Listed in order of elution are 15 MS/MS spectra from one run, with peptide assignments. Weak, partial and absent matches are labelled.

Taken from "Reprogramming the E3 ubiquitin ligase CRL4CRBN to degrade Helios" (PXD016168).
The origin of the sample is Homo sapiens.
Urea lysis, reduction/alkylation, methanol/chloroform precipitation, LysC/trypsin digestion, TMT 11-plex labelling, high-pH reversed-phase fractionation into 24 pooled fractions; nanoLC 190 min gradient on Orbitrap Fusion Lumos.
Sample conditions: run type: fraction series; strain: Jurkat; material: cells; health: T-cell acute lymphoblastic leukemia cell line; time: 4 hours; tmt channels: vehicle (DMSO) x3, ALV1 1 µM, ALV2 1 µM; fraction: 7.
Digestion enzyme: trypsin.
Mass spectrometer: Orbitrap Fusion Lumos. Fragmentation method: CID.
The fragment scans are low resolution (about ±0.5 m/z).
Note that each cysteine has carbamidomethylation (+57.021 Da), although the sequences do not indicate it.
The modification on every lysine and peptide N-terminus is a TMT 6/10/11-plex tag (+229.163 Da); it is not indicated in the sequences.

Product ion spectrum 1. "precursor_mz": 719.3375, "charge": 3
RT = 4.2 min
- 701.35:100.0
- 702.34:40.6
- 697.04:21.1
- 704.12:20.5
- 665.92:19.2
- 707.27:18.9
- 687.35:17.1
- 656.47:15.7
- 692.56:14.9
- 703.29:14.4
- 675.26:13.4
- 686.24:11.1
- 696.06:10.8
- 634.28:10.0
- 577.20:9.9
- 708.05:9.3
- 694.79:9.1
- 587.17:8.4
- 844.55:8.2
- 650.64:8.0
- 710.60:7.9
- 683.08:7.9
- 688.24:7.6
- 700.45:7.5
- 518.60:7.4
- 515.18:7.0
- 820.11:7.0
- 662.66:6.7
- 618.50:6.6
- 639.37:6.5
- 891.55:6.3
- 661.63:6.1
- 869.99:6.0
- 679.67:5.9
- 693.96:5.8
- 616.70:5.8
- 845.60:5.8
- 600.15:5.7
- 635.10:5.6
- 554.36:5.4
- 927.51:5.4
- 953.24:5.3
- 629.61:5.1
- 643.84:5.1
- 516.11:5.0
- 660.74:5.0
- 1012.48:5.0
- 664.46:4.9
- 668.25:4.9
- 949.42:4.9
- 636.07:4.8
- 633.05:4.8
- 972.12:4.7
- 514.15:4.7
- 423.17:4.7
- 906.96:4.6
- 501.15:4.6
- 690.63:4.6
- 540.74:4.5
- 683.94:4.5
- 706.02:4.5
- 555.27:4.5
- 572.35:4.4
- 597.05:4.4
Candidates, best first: unassigned
Neutral mass: 2154.991 Da

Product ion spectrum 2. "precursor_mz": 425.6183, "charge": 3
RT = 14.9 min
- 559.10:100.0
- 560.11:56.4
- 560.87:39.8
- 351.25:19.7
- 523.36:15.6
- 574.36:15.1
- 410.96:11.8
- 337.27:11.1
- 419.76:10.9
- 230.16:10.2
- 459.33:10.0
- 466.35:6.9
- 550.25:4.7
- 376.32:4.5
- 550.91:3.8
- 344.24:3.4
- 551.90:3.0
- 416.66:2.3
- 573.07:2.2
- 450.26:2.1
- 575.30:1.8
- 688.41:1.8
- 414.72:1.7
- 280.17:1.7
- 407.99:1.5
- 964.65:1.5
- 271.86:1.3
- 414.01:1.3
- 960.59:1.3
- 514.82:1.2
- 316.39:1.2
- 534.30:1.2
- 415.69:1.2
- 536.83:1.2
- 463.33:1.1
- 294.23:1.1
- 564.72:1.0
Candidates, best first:
1. VMLARVK	50%
Neutral mass: 1273.833 Da
What each peak is:
- 559.10:100.0 "none"
- 560.11:56.4 "none"
- 560.87:39.8 "none"
- 351.25:19.7 "none"
- 523.36:15.6 "none"
- 574.36:15.1 "none"
- 410.96:11.8 "none"
- 337.27:11.1 "none"
- 419.76:10.9 "precursor-18^3"
- 230.16:10.2 "none"
- 459.33:10.0 "none"
- 466.35:6.9 "none"
- 550.25:4.7 "none"
- 376.32:4.5 "y1"
- 550.91:3.8 "none"
- 344.24:3.4 "none"
- 551.90:3.0 "none"
- 416.66:2.3 "none"
- 573.07:2.2 "none"
- 450.26:2.1 "b6^2"
- 575.30:1.8 "none"
- 688.41:1.8 "none"
- 414.72:1.7 "none"
- 280.17:1.7 "none"
- 407.99:1.5 "none"
- 964.65:1.5 "none"
- 271.86:1.3 "none"
- 414.01:1.3 "none"
- 960.59:1.3 "none"
- 514.82:1.2 "none"
- 316.39:1.2 "none"
- 534.30:1.2 "none"
- 415.69:1.2 "none"
- 536.83:1.2 "none"
- 463.33:1.1 "none"
- 294.23:1.1 "none"
- 564.72:1.0 "none"

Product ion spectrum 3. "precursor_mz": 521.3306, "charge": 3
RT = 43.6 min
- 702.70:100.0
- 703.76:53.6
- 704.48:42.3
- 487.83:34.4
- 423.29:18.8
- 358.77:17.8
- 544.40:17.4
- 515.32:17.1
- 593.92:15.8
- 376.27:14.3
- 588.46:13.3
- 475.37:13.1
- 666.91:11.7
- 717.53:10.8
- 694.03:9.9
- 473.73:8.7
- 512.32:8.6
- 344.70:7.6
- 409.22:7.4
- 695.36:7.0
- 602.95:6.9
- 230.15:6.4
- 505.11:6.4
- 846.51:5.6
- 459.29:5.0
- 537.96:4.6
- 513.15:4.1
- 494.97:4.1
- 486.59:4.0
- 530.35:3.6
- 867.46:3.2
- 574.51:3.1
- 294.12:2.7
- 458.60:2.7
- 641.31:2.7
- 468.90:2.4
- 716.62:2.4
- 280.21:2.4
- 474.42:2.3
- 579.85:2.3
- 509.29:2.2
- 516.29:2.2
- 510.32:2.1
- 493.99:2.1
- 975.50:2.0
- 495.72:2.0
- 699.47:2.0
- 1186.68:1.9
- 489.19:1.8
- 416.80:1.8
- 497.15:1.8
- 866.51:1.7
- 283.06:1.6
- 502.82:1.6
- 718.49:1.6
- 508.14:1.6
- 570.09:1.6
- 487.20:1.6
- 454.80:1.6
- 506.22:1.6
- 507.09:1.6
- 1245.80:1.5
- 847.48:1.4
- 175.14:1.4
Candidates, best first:
1. EKEEVIK	85%
Neutral mass: 1560.970 Da
Order not fixed by the main ion series: E1-K2, V5-I6
What each peak is:
- 702.70:100.0 "none"
- 703.76:53.6 "none"
- 704.48:42.3 "none"
- 487.83:34.4 "b4^2"
- 423.29:18.8 "b3^2"
- 358.77:17.8 "b2^2"
- 544.40:17.4 "none"
- 515.32:17.1 "precursor-18^3"
- 593.92:15.8 "none"
- 376.27:14.3 "y1"
- 588.46:13.3 "y3"
- 475.37:13.1 "none"
- 666.91:11.7 "none"
- 717.53:10.8 "y4"
- 694.03:9.9 "none"
- 473.73:8.7 "none"
- 512.32:8.6 "none"
- 344.70:7.6 "none"
- 409.22:7.4 "none"
- 695.36:7.0 "none"
- 602.95:6.9 "none"
- 230.15:6.4 "none"
- 505.11:6.4 "none"
- 846.51:5.6 "y5"
- 459.29:5.0 "none"
- 537.96:4.6 "none"
- 513.15:4.1 "none"
- 494.97:4.1 "none"
- 486.59:4.0 "none"
- 530.35:3.6 "none"
- 867.46:3.2 "none"
- 574.51:3.1 "none"
- 294.12:2.7 "none"
- 458.60:2.7 "none"
- 641.31:2.7 "none"
- 468.90:2.4 "none"
- 716.62:2.4 "none"
- 280.21:2.4 "none"
- 474.42:2.3 "none"
- 579.85:2.3 "none"
- 509.29:2.2 "none"
- 516.29:2.2 "none"
- 510.32:2.1 "none"
- 493.99:2.1 "none"
- 975.50:2.0 "none"
- 495.72:2.0 "none"
- 699.47:2.0 "none"
- 1186.68:1.9 "b6"
- 489.19:1.8 "none"
- 416.80:1.8 "none"
- 497.15:1.8 "none"
- 866.51:1.7 "none"
- 283.06:1.6 "none"
- 502.82:1.6 "none"
- 718.49:1.6 "y4 M+1"
- 508.14:1.6 "none"
- 570.09:1.6 "none"
- 487.20:1.6 "none"
- 454.80:1.6 "none"
- 506.22:1.6 "none"
- 507.09:1.6 "none"
- 1245.80:1.5 "none"
- 847.48:1.4 "y5 M+1"
- 175.14:1.4 "none"

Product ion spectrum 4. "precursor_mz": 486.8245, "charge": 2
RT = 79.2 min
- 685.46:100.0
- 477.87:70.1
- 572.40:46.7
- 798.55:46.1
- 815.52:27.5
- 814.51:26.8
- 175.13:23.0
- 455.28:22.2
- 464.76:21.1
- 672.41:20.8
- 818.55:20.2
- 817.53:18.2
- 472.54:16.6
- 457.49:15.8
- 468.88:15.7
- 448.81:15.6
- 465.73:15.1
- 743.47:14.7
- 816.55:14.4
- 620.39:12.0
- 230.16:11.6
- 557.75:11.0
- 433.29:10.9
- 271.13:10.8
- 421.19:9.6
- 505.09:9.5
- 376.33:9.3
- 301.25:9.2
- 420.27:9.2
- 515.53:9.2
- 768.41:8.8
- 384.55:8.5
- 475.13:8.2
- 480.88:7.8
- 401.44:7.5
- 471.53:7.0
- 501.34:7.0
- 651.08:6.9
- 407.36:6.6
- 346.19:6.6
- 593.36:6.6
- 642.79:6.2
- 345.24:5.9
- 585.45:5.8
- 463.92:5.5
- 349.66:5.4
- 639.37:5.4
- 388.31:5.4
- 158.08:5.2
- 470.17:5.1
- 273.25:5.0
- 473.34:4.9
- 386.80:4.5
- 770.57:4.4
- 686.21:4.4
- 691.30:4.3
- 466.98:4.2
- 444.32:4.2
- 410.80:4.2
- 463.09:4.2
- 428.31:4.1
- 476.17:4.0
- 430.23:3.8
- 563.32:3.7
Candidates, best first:
1. ASLALIR	90%
Neutral mass: 971.634 Da
Order not fixed by the main ion series: none
What each peak is:
- 685.46:100.0 "b5"
- 477.87:70.1 "precursor-18^2"
- 572.40:46.7 "b4"
- 798.55:46.1 "b6"
- 815.52:27.5 "none"
- 814.51:26.8 "none"
- 175.13:23.0 "y1"
- 455.28:22.2 "y4-17"
- 464.76:21.1 "none"
- 672.41:20.8 "y6"
- 818.55:20.2 "none"
- 817.53:18.2 "none"
- 472.54:16.6 "none"
- 457.49:15.8 "none"
- 468.88:15.7 "none"
- 448.81:15.6 "none"
- 465.73:15.1 "none"
- 743.47:14.7 "none"
- 816.55:14.4 "none"
- 620.39:12.0 "none"
- 230.16:11.6 "none"
- 557.75:11.0 "none"
- 433.29:10.9 "none"
- 271.13:10.8 "none"
- 421.19:9.6 "none"
- 505.09:9.5 "none"
- 376.33:9.3 "none"
- 301.25:9.2 "b1"
- 420.27:9.2 "none"
- 515.53:9.2 "none"
- 768.41:8.8 "none"
- 384.55:8.5 "none"
- 475.13:8.2 "none"
- 480.88:7.8 "none"
- 401.44:7.5 "y3"
- 471.53:7.0 "none"
- 501.34:7.0 "b3"
- 651.08:6.9 "none"
- 407.36:6.6 "none"
- 346.19:6.6 "none"
- 593.36:6.6 "none"
- 642.79:6.2 "none"
- 345.24:5.9 "none"
- 585.45:5.8 "y5"
- 463.92:5.5 "none"
- 349.66:5.4 "none"
- 639.37:5.4 "none"
- 388.31:5.4 "b2"
- 158.08:5.2 "y1-17"
- 470.17:5.1 "none"
- 273.25:5.0 "a1"
- 473.34:4.9 "none"
- 386.80:4.5 "none"
- 770.57:4.4 "a6"
- 686.21:4.4 "none"
- 691.30:4.3 "none"
- 466.98:4.2 "none"
- 444.32:4.2 "none"
- 410.80:4.2 "none"
- 463.09:4.2 "none"
- 428.31:4.1 "none"
- 476.17:4.0 "none"
- 430.23:3.8 "none"
- 563.32:3.7 "none"

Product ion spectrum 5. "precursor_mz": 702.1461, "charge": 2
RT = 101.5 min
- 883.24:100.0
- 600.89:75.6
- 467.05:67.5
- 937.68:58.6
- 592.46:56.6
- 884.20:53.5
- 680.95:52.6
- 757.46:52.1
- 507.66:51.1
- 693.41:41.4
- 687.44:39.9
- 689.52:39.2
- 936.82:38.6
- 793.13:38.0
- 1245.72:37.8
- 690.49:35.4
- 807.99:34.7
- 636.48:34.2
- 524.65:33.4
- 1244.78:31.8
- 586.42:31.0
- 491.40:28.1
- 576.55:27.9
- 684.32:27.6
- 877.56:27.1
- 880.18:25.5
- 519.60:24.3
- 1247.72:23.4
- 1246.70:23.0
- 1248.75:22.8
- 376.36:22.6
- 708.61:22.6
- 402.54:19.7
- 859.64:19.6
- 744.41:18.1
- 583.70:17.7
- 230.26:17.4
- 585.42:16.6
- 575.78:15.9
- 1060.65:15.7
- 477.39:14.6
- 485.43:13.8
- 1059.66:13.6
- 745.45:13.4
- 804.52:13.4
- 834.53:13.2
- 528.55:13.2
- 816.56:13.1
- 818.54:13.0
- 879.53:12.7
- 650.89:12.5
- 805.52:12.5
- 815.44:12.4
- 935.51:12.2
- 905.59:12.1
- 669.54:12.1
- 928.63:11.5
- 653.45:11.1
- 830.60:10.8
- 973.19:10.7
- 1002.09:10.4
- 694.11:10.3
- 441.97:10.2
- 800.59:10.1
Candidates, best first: unknown
Neutral mass: 1402.278 Da

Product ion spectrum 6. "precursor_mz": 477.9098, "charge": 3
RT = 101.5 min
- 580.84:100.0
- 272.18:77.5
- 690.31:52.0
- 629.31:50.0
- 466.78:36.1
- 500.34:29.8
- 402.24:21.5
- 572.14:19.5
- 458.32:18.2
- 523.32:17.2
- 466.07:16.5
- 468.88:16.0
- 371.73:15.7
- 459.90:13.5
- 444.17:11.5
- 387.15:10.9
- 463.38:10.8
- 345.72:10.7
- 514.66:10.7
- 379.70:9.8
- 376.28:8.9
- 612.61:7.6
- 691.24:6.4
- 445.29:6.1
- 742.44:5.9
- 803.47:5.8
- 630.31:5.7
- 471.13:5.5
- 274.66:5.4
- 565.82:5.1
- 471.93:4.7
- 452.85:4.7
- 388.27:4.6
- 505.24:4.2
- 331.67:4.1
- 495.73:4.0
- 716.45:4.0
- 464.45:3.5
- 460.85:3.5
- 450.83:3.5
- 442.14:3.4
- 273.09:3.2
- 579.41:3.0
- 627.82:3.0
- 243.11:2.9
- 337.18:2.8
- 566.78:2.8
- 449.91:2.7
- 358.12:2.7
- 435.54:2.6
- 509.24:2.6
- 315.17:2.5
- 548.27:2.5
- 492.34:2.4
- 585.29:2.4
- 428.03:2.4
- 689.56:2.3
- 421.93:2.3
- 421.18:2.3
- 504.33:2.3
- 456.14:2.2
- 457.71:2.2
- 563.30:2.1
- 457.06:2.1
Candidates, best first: unidentified
Neutral mass: 1430.708 Da

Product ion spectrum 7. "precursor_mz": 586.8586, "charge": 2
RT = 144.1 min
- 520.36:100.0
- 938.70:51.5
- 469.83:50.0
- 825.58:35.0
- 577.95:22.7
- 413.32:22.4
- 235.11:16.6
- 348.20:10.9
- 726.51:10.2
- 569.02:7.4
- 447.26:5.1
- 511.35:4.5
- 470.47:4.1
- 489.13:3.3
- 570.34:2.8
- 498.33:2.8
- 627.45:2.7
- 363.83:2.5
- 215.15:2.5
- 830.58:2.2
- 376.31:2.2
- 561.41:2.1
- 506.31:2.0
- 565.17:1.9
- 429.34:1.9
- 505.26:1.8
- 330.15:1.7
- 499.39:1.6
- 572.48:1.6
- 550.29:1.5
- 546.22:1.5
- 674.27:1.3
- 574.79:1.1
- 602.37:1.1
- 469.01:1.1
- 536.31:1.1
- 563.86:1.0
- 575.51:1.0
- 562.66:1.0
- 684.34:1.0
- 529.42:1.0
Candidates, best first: no peptide assigned
Neutral mass: 1171.703 Da

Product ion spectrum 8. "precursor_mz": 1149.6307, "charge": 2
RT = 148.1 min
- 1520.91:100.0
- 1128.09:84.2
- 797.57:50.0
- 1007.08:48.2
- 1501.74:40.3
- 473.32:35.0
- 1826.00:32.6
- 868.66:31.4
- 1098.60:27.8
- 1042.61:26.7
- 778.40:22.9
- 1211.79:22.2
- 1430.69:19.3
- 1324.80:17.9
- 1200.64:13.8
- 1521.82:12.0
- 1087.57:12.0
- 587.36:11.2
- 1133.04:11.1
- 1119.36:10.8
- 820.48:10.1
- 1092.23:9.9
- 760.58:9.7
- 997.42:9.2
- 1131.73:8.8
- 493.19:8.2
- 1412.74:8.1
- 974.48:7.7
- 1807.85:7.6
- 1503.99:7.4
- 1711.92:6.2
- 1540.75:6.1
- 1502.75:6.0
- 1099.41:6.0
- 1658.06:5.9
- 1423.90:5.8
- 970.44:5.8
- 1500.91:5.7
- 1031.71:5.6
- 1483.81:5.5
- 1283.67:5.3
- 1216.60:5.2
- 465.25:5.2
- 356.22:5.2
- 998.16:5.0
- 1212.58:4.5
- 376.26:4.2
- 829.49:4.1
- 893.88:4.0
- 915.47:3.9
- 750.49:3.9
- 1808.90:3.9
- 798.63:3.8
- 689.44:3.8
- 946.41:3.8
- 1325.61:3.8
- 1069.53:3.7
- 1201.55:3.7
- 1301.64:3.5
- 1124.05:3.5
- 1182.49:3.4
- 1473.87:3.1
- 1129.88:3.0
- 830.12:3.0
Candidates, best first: no confident match
Neutral mass: 2297.247 Da

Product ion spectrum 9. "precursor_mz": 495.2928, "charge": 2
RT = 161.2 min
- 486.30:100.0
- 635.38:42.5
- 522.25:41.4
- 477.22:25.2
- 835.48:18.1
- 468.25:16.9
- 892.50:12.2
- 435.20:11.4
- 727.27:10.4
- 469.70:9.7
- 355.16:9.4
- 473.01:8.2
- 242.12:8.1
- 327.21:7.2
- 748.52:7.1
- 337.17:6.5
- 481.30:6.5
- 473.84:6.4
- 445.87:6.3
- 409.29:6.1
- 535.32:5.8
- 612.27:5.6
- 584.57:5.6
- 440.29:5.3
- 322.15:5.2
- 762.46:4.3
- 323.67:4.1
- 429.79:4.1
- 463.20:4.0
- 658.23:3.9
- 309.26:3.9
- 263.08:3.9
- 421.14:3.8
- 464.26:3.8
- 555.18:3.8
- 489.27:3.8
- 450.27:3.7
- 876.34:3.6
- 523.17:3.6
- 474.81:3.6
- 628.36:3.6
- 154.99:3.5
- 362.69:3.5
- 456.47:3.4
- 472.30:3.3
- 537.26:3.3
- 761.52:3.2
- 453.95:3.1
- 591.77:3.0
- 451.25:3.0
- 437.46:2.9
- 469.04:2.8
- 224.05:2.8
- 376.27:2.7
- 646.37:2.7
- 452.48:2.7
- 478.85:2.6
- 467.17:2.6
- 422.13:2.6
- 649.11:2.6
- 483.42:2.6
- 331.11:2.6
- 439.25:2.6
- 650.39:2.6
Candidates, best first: no confident match
Neutral mass: 988.571 Da

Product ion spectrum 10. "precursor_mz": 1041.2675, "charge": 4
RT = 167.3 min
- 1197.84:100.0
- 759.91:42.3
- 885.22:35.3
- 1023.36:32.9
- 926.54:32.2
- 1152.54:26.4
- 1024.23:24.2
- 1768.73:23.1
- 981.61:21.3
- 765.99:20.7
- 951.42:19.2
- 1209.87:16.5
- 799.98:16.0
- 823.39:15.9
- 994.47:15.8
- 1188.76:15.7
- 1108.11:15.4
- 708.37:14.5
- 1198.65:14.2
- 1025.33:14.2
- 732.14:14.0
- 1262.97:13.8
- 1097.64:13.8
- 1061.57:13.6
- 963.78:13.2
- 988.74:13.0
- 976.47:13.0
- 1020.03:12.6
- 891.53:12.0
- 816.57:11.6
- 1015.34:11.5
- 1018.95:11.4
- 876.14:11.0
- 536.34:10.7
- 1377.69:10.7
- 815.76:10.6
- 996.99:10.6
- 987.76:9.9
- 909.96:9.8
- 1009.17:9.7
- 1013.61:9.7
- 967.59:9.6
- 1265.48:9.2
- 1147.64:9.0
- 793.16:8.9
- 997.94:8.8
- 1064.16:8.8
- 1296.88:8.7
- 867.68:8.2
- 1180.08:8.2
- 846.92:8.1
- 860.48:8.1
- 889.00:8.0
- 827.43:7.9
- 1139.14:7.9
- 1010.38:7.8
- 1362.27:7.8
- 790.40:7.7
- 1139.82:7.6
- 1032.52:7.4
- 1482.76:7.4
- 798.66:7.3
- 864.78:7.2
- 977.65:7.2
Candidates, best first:
1. LLSFAENGHFHNLAAVQDTVPTMQENSSADTACK	98%
Neutral mass: 4161.041 Da
Order not fixed by the main ion series: L1-G8, H9-A15, V16-T19, P21-T22, S28-A29, T31-A32
What each peak is:
- 1197.84:100.0 "b20^2"
- 759.91:42.3 "none"
- 885.22:35.3 "y14^2"
- 1023.36:32.9 "none"
- 926.54:32.2 "b15^2"
- 1152.54:26.4 "none"
- 1024.23:24.2 "none"
- 1768.73:23.1 "y14"
- 981.61:21.3 "y7"
- 765.99:20.7 "b19^3"
- 951.42:19.2 "b24^3"
- 1209.87:16.5 "b32^3"
- 799.98:16.0 "none"
- 823.39:15.9 "y5"
- 994.47:15.8 "b25^3"
- 1188.76:15.7 "b20-18^2"
- 1108.11:15.4 "none"
- 708.37:14.5 "y4"
- 1198.65:14.2 "none"
- 1025.33:14.2 "none"
- 732.14:14.0 "none"
- 1262.97:13.8 "b33^3"
- 1097.64:13.8 "b18^2 or y18-18^2"
- 1061.57:13.6 "b8"
- 963.78:13.2 "none"
- 988.74:13.0 "none"
- 976.47:13.0 "none"
- 1020.03:12.6 "none"
- 891.53:12.0 "none"
- 816.57:11.6 "none"
- 1015.34:11.5 "none"
- 1018.95:11.4 "none"
- 876.14:11.0 "none"
- 536.34:10.7 "y2"
- 1377.69:10.7 "none"
- 815.76:10.6 "none"
- 996.99:10.6 "none"
- 987.76:9.9 "none"
- 909.96:9.8 "none"
- 1009.17:9.7 "none"
- 1013.61:9.7 "none"
- 967.59:9.6 "none"
- 1265.48:9.2 "none"
- 1147.64:9.0 "none"
- 793.16:8.9 "none"
- 997.94:8.8 "none"
- 1064.16:8.8 "none"
- 1296.88:8.7 "b22^2"
- 867.68:8.2 "none"
- 1180.08:8.2 "none"
- 846.92:8.1 "none"
- 860.48:8.1 "none"
- 889.00:8.0 "none"
- 827.43:7.9 "y13-18^2"
- 1139.14:7.9 "b19-18^2"
- 1010.38:7.8 "none"
- 1362.27:7.8 "b23^2"
- 790.40:7.7 "none"
- 1139.82:7.6 "none"
- 1032.52:7.4 "b26^3"
- 1482.76:7.4 "none"
- 798.66:7.3 "none"
- 864.78:7.2 "b22^3"
- 977.65:7.2 "none"

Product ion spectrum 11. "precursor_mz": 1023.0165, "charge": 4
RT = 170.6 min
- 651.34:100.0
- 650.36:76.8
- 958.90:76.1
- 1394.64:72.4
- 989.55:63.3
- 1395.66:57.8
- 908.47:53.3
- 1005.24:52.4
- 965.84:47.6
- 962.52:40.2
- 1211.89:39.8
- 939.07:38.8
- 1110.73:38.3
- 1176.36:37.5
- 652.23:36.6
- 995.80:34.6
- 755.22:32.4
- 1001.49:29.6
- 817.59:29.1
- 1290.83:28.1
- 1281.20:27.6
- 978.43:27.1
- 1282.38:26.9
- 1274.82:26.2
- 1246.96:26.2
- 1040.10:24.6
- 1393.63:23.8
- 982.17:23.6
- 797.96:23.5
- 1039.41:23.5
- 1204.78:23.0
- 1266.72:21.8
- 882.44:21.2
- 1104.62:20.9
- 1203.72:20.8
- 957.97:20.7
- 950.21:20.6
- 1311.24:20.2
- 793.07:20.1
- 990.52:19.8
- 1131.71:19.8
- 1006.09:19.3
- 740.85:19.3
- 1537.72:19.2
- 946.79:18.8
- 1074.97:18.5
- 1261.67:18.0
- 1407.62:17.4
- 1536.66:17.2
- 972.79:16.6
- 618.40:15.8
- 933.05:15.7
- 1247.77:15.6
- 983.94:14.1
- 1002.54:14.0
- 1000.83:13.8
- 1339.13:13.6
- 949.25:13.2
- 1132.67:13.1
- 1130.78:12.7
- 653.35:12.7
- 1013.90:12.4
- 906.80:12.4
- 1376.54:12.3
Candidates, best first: unidentified
Neutral mass: 4088.037 Da

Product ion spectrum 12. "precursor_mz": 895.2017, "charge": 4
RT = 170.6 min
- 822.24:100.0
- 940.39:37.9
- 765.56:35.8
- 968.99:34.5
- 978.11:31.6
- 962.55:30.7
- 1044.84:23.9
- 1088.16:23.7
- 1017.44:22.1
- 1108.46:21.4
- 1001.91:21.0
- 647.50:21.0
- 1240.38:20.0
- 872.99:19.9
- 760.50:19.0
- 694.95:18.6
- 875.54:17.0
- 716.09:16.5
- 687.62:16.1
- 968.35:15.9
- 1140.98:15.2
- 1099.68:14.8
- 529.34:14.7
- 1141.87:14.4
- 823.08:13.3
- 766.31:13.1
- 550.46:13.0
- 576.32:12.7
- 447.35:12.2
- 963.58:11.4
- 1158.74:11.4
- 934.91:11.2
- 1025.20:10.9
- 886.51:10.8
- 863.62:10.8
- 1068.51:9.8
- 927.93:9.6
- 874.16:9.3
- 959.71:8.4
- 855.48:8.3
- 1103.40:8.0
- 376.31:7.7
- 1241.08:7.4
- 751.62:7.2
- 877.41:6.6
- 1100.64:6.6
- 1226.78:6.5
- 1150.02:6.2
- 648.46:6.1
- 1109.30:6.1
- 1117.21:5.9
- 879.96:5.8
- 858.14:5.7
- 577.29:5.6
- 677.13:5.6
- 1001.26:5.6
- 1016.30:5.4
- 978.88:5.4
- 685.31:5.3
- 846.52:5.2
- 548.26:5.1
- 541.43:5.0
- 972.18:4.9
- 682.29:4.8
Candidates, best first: no reliable match
Neutral mass: 3576.778 Da

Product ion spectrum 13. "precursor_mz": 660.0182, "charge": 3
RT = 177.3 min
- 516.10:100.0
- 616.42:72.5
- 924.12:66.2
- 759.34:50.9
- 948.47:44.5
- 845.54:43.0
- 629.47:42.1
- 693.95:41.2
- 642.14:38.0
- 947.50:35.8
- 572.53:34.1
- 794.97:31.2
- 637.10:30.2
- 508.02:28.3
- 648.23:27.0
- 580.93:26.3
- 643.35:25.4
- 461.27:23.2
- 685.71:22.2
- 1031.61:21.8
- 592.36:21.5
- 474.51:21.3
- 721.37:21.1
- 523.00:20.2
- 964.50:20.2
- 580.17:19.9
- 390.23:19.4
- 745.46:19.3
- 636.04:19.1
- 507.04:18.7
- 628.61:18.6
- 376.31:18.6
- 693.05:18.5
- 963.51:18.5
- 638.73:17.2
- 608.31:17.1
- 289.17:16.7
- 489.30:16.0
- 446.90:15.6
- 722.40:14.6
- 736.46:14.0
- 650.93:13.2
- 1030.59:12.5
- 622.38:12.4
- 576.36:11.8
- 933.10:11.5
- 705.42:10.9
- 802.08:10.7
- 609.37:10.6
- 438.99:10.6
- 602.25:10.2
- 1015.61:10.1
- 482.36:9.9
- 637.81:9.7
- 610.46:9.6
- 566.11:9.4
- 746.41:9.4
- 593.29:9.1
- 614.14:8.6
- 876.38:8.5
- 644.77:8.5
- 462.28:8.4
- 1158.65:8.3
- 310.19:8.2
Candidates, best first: unassigned
Neutral mass: 1977.033 Da

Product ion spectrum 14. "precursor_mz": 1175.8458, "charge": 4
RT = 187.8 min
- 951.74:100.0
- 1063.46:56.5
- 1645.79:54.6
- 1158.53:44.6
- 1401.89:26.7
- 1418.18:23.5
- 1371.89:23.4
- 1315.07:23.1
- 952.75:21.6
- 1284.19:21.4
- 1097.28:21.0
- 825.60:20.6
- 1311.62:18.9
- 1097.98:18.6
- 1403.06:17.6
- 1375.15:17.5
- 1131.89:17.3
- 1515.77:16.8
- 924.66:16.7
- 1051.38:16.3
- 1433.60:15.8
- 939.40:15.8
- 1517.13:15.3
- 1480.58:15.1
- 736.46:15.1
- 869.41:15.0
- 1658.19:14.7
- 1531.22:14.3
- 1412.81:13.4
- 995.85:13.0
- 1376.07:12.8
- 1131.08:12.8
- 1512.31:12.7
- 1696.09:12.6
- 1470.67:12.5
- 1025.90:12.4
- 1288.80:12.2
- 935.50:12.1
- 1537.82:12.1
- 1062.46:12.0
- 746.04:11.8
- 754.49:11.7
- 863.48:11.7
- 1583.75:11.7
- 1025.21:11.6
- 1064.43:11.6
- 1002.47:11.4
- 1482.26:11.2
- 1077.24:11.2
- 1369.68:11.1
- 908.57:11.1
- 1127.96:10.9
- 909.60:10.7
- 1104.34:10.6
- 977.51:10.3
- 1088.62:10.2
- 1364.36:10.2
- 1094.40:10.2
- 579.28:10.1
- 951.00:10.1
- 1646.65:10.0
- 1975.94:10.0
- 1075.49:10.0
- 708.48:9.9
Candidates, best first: no peptide assigned
Neutral mass: 4699.354 Da

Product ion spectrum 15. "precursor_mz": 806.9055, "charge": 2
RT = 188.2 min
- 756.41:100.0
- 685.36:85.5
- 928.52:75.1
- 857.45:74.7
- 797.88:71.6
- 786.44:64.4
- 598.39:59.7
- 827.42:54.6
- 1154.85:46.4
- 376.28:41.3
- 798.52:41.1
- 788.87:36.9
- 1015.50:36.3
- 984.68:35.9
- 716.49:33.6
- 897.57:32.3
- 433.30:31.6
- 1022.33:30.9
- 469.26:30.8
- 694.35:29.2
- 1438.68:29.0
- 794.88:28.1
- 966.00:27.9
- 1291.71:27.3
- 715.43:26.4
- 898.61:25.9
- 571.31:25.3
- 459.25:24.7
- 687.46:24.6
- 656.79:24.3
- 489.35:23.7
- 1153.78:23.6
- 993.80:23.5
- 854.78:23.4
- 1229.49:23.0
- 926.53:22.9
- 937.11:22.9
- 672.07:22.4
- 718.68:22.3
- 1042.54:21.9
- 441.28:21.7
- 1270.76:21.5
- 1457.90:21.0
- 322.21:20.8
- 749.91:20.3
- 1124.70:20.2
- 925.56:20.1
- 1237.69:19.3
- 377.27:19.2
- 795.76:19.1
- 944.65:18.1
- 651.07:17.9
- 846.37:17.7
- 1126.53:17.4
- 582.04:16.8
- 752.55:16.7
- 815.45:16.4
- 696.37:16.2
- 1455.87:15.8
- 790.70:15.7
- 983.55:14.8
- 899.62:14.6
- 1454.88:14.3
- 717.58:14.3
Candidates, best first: not identified
Neutral mass: 1611.796 Da